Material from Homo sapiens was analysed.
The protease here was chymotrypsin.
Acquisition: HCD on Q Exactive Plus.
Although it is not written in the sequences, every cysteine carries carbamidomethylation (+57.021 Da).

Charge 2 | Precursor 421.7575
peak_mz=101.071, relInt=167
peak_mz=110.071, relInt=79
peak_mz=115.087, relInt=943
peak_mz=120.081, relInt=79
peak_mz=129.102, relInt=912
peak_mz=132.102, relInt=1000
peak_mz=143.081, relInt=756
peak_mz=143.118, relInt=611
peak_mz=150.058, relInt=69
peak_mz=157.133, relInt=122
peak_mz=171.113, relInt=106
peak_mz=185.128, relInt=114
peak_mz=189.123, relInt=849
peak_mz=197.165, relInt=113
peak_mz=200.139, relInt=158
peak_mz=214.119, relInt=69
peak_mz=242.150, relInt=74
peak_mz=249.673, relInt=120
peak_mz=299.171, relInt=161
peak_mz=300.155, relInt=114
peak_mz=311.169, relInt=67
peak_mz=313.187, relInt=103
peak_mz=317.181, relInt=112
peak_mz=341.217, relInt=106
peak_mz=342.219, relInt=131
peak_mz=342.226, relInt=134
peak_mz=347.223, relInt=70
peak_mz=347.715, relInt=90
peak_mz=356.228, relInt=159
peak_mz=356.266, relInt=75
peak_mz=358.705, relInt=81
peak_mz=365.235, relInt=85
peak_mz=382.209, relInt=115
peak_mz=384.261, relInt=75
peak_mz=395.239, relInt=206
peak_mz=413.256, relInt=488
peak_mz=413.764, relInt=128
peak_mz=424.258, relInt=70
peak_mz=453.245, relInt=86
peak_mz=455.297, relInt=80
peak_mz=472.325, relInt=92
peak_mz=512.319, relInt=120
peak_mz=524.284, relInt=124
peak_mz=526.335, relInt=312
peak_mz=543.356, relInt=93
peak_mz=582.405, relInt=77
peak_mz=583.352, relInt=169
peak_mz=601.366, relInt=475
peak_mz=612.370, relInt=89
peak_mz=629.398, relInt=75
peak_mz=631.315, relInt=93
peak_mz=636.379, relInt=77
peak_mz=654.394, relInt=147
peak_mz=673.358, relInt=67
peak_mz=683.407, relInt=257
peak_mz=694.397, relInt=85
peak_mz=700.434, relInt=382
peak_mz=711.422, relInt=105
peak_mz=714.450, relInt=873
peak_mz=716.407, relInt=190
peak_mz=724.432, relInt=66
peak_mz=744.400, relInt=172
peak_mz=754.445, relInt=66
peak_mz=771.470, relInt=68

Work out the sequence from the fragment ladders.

The precursor sits at m/z 421.7575 with charge 2+, so the neutral mass is 841.500 Da.

y series read C-terminus first; origin at water plus a proton (19.018):
y1 132.102: +113.084 = L/I
y2 189.123: +57.021 = G
y3 317.181: +128.058 = Q
y? 629.398: +312.217 = a mass that would fit R + R
y? 700.434: +71.036 = A
y? 771.470: +71.036 = A
Last y ion to MH+: 71.04 = A

b ions, from the N-terminus, starting at a proton (1.007):
b2 143.081: +142.074 = a mass that would fit A + A
b3 214.119: +71.038 = A
b5 413.256: +199.137 = a gap that could be A + K
b6 526.335: +113.079 = L/I
b7 654.394: +128.059 = Q
b8 711.422: +57.028 = G
What remains between the final b ion and the whole peptide (MH+, less water)? 113.08 = L/I

These singly charged ions give only part of the sequence: AAA[199.137]LQGL. Mass does not tell L from I, so L stands for either.

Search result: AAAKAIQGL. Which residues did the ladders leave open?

Gap 199.137 -> KA (199.132)
The peptide's calculated mass is 841.502 Da.

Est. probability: 99%
Annotation:
- 101.071: Imm-Q
- 115.087: a2
- 132.102: y1
- 143.081: b2
- 157.133: internal AI-CO
- 171.113: y2-H2O
- 185.128: internal AI
- 189.123: y2
- 200.139: internal AK
- 214.119: b3
- 242.150: internal IQ
- 299.171: y3-H2O
- 300.155: y3-NH3
- 313.187: internal AIQ
- 317.181: y3
- 384.261: internal AKAI
- 395.239: b5-H2O
- 413.256: b5
- 526.335: b6
- 612.370: y6-NH3
- 629.398: y6
- 636.379: b7-H2O
- 654.394: b7
- 683.407: y7-NH3
- 700.434: y7
- 711.422: b8
- 754.445: y8-NH3
- 771.470: y8